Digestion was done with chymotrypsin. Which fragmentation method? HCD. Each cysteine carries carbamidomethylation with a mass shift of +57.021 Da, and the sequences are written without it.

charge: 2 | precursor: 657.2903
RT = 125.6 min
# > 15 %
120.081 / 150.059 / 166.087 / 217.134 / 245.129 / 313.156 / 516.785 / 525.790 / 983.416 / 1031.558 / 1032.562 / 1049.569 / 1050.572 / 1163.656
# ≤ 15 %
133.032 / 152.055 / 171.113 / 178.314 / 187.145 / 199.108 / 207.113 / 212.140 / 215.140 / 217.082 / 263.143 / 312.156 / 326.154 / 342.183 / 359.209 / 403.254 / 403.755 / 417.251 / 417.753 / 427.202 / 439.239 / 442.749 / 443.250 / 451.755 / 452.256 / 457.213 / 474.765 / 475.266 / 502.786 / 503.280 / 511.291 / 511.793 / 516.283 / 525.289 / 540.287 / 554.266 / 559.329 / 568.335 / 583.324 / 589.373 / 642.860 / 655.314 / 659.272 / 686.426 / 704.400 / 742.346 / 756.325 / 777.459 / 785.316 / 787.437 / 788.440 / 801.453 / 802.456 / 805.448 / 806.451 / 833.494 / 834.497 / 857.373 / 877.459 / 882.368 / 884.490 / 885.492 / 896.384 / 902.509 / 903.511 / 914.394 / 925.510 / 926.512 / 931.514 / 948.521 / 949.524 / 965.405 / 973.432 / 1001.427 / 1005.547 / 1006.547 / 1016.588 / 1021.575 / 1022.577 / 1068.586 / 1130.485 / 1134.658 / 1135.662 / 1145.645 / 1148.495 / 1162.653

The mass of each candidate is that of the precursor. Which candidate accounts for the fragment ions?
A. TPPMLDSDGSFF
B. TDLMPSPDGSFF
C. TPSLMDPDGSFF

Pick A, TPPMLDSDGSFF. b and y ions matched: 13 for A, 10 for B and 9 for C.

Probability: 0.99
Peak labels:
166.087	y(1)
313.156	y(2)
457.213	y(4)
659.272	y(6)
199.108	b(2)
427.202	b(4)
540.287	b(5)
655.314	b(6)
742.346	b(7)
857.373	b(8)
914.394	b(9)
1001.427	b(10)
1148.495	b(11)
896.384	b(9)-H2O
983.416	b(10)-H2O
1130.485	b(11)-H2O
171.113	a(2)
973.432	a(10)
326.154	internal-PPM
342.183	internal-PML
439.239	internal-PPML
554.266	internal-PPMLD
120.081	F immonium